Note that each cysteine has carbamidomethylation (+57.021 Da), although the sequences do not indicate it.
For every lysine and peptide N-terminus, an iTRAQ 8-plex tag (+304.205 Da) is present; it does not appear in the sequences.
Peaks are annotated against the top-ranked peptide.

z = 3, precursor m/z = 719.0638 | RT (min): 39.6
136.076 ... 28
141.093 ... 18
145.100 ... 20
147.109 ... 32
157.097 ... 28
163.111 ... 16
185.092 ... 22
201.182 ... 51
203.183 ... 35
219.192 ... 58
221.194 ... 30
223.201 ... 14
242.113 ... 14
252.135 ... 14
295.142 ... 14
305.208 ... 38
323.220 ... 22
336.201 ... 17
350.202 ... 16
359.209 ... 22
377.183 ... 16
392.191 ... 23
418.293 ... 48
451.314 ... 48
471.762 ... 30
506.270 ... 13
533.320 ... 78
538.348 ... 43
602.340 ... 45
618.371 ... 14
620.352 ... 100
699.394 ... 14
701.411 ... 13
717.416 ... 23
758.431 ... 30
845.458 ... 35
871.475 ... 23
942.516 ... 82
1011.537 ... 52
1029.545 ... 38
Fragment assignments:
immonium Y: 136.076
internal SP-CO: 157.097
internal SP: 185.092
internal PSG: 242.113
internal PPG: 252.135
tag ion: 305.208
b1: 418.293
y1: 451.314
y6^2: 471.762
b2: 533.320
y2: 538.348
b3-H2O: 602.340
b3: 620.352
b4-H2O: 699.394
y3: 701.411
y4: 758.431
y5: 845.458
b6: 871.475
b7: 942.516
b8-H2O: 1011.537
b8: 1029.545
Top hit: LDSPPGASLAPSGYSK
Assignment confidence: 0.99
Alternatives: nothing close
Mods: only the fixed ones; Precursor mass error: -4.0 ppm; Share of listed intensity explained: 64%; Bond coverage: 12 of 15; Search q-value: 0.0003; Protein: Pyrroline-5-carboxylate reductase (PYCR1, A0A452G933); Protein positions: 292-307; Organism: Capra hircus; Neutral mass: 2154.170 Da; Residues whose order the peaks leave open: P4-G6, L9-A10

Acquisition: Sample: Capra hircus. Sample details: strain: Anhui white goat; material: ovary; itraq mix: prepubertal and pubertal ovaries. Digestion enzyme: trypsin. Measured on Q Exactive HF.